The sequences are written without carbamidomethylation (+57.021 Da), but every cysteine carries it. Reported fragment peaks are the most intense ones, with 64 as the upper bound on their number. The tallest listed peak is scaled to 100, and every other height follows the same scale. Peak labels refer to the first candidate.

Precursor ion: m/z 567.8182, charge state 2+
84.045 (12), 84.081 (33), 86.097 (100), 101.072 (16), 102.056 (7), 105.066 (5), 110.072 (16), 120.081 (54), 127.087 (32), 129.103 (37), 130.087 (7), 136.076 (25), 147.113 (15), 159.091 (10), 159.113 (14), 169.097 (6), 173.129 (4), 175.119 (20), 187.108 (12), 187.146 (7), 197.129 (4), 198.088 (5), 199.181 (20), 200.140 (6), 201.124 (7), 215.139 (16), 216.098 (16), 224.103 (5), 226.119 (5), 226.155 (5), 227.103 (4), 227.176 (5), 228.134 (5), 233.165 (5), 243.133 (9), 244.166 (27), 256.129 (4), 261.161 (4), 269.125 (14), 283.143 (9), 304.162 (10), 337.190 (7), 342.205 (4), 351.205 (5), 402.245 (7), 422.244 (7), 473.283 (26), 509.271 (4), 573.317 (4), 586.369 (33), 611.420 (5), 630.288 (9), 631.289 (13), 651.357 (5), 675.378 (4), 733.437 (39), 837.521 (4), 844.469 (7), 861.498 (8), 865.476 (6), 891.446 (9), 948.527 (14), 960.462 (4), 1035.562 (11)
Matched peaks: 175.12 (y1 +R) | 402.25 (y3 +NI) | 473.28 (y4 +A) | 586.37 (y5 +L) | 733.44 (y6 +F) | 861.50 (y7 +Q) | 948.53 (y8 +S) | 1035.56 (y9 +S) | 187.11 (b2 +VS) | 844.47 (y7-NH3) | 169.10 (b2-H2O) | 256.13 (b3-H2O) | 159.11 (a2) | 198.09 (internal-SQ-H2O) | 200.14 (internal-NI-CO) | 216.10 (internal-SQ) | 228.13 (internal-NI) | 233.17 (internal-FL-CO) | 261.16 (internal-FL) | 84.05 (immonium Q-NH3) | 86.10 (immonium L/I) | 101.07 (immonium Q) | 120.08 (immonium F)
Suggested sequence: VSSQFLANIR - 0.99
Formula: C50H83N15O15; Monoisotopic mass: 1133.6193 Da; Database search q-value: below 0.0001; Organism: Dreissena polymorpha

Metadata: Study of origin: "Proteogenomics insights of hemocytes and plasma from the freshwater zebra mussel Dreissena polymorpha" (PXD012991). The material is from Dreissena polymorpha. Digest: trypsin. Which instrument? Q Exactive.